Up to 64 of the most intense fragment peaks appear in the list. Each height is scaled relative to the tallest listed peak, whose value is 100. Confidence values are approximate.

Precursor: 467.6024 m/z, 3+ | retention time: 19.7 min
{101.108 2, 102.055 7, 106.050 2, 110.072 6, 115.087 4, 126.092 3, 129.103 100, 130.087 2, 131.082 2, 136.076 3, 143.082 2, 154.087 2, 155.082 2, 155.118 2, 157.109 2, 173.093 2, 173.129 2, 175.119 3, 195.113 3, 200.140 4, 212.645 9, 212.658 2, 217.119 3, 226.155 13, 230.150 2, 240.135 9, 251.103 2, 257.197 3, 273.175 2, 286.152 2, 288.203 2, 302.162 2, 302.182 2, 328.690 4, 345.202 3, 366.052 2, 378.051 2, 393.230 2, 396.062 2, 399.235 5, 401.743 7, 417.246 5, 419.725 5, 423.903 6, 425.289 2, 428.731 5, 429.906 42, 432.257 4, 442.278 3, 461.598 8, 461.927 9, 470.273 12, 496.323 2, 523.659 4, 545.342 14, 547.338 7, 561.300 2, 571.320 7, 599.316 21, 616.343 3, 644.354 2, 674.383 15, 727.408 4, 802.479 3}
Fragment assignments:
  288.203 y2
  417.246 y3
  545.342 y4
  273.175 y4^2+
  674.383 y5
  802.479 y6
  401.743 y6^2+
  286.152 b2
  399.235 b3
  470.273 b4
  599.316 b5
  727.408 b6
  428.731 b7^2+
  328.690 y5-H2O^2+
  393.230 y6-NH3^2+
  419.725 b7-H2O^2+
  442.278 a4
  571.320 a5
  461.598 precursor-H2O^3+
  461.927 precursor-NH3^3+
  101.108 Imm-K
  102.055 Imm-E
Top hit: REIAEKEKERI (99%)
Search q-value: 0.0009 | Source protein: Radixin (RDX, P35241) | Location: 330-340 | Taxon: Homo sapiens | Order not fixed by the main ion series: R1-E2, R10-I11

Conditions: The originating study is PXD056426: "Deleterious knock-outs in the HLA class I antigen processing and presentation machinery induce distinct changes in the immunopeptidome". The sample is from Homo sapiens. Peptides analyzed as is, no protease digest. Fragment spectra were generated by HCD and measured on Q Exactive HF.